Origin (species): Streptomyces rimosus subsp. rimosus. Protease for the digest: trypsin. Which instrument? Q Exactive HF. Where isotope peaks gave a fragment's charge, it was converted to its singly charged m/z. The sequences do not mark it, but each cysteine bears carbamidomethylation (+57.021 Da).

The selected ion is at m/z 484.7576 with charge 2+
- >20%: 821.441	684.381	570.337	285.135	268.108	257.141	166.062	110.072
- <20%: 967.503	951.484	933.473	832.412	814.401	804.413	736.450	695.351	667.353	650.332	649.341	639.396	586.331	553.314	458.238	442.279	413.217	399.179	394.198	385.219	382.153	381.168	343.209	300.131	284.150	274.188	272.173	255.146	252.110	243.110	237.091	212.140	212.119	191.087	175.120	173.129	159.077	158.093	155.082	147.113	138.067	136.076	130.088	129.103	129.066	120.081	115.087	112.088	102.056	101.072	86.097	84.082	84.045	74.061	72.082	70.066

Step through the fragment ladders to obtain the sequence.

The precursor at m/z 484.7576, charge 2+, has a neutral mass of 967.501 Da.

y-ion series, C-terminus onward, starting at 19.018 (water plus a proton):
y1 175.120: +156.102 = R
y2 272.173: +97.053 = P
y4 442.279: +170.106 = a gap that may be A + V, or G + L/I (this step gives no order)
y5 570.337: +128.058 = Q
y6 684.381: +114.044 = N
y7 821.441: +137.060 = H
Remaining mass between the last y ion and MH+: 147.07 = F

Starting from a proton (1.007), the b series reads from the N-terminus:
b2 285.135: +284.128 = a gap that may be F + H (this step gives no order)
b3 399.179: +114.044 = N

These steps get as far as FHNQ{170.106}PR, leaving the gaps open.

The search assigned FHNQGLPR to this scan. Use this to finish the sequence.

GL accounts for the 170.106 gap (calc. 170.106).
Its calculated mass is 967.499 Da, and the precursor gives 967.501.

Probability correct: 0.99
Assignments:
y6: 684.381
b2: 285.135
y7: 821.441
immonium H: 110.072
a2: 257.141
y5: 570.337
y2-NH3: 255.146
y1: 175.120
immonium P: 70.066
y2: 272.173
y4: 442.279
immonium L/I: 86.097
immonium F: 120.081
y6-NH3: 667.353
y7-NH3: 804.413
int(HN): 252.110
b3: 399.179
int(NQG): 300.131
immonium R-NH3: 112.088
int(NQ): 243.110
y5-NH3: 553.314
y1-NH3: 158.093
immonium Q: 101.072
int(NQGL): 413.217
immonium Q-NH3: 84.045
b3-NH3: 382.153
b3-H2O: 381.168